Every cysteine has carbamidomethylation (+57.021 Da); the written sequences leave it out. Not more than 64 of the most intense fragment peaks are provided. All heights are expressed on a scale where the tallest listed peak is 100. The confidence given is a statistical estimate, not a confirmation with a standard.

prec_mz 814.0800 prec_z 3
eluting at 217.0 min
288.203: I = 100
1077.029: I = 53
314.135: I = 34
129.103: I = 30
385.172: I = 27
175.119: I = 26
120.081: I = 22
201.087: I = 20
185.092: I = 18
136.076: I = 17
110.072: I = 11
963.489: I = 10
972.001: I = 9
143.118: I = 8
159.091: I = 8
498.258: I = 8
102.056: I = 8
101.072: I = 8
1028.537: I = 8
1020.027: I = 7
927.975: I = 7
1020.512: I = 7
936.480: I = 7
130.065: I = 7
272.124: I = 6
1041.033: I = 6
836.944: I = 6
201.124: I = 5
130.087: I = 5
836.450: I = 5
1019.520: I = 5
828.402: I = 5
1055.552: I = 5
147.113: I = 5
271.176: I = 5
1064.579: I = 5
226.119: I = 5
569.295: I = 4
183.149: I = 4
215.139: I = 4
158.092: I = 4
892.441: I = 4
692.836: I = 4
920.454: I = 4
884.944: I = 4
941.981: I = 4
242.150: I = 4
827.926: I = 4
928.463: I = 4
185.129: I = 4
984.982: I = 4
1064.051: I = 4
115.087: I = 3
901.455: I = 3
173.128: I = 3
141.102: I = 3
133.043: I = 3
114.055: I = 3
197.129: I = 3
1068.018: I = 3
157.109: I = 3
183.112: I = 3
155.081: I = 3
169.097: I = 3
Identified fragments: 175.119 y1 +R, 288.203 y2 +I, 836.450 y14^2, 936.480 y16^2 +AE, 972.001 y17^2 +A, 1028.537 y18^2 +L, 1064.051 y19^2 +A, 114.055 b1 +[Acetyl]-A, 185.092 b2 +A, 314.135 b3 +E, 385.172 b4 +A, 498.258 b5 +L, 569.295 b6 +A, 1019.520 b19^2, 1077.029 b20^2 +D, 157.109 y1-18, 158.092 y1-17, 271.176 y2-17, 928.463 y7-17, 827.926 y14-17^2, 892.441 y15-17^2, 927.975 y16-17^2, 963.489 y17-17^2, 1020.027 y18-17^2, 1055.552 y19-17^2, 1068.018 b20-18^2, 185.129 internal-AL, 201.087 internal-AE, 242.150 internal-AVA, 272.124 internal-AEA, 101.072 imm Q, 102.056 imm E
Proposed peptide: [Acetyl]-AAEALAAEAVASRLERQEEDIR
How sure: 0.90
Modified residues: acetylation on the N-terminus | Formula: C101H170N32O38 | Mass error: -7.0 ppm | From protein: Threonine--tRNA ligase 2, cytoplasmic (TARS3, A2RTX5) | Position in protein: 2-23 | Taxon: Homo sapiens | Order not fixed by the main ion series: A7-E8, A9-E19

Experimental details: Taxonomy: Homo sapiens. Recorded for this sample: material: peripheral blood mononuclear cells; treatment: inflammatory stimulation; extract: cytoplasmic protein fraction; method: Q Exactive, shotgun LC-MS/MS. Proteolysis was carried out with trypsin. Fragmentation technique: HCD.